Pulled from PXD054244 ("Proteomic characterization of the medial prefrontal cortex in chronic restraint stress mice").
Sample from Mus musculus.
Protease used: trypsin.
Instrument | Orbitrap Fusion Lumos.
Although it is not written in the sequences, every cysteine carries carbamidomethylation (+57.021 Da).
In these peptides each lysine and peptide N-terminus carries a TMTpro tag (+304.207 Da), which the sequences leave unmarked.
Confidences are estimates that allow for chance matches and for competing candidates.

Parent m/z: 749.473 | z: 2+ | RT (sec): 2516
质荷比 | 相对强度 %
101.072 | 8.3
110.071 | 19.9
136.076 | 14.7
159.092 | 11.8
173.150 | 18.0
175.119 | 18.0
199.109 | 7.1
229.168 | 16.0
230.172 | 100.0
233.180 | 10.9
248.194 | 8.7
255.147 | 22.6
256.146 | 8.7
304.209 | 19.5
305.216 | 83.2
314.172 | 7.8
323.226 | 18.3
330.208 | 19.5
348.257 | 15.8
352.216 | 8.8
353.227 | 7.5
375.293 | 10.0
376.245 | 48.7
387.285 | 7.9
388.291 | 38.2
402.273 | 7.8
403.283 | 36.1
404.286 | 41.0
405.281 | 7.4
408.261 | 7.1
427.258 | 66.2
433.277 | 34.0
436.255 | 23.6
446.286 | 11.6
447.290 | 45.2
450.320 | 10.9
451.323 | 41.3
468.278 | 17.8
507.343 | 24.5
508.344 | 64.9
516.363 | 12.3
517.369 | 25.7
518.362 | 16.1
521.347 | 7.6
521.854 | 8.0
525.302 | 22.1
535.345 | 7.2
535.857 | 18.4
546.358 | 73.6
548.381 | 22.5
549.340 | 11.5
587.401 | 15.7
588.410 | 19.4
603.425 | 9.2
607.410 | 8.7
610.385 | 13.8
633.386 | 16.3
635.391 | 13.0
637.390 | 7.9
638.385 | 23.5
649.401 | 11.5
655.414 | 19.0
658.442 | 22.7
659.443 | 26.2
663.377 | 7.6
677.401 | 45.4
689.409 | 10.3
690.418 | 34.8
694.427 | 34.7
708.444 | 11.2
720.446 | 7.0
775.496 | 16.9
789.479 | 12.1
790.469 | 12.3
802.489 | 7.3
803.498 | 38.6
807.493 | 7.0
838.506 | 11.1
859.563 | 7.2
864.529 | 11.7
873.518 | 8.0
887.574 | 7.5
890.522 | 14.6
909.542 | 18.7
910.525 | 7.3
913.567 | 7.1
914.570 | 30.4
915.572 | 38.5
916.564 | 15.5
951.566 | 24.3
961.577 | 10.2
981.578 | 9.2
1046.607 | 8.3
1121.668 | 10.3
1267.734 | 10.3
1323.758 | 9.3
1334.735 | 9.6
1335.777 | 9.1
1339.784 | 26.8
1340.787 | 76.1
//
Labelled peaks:
305.216 → tag ion
404.286 → b(1)
451.323 → y(1)
508.344 → y(2)
517.369 → b(2)
588.410 → b(3)
607.410 → y(3)
659.443 → b(4)
708.444 → y(4)
790.469 → b(5)
873.518 → b(6)-H2O
910.525 → y(6)
981.578 → y(7)
Putative peptide: VIAAMTVGK [0.90]
Formula: C55[13C]14H122N12[15N]4O17S; Theoretical neutral mass: 1496.9246 Da; Backbone bonds with an ion: 8 of 8; Protein match: AP-2 complex subunit beta (Ap2b1, Q9DBG3); Protein's organism: Mus musculus; Measured neutral mass: 1496.931 Da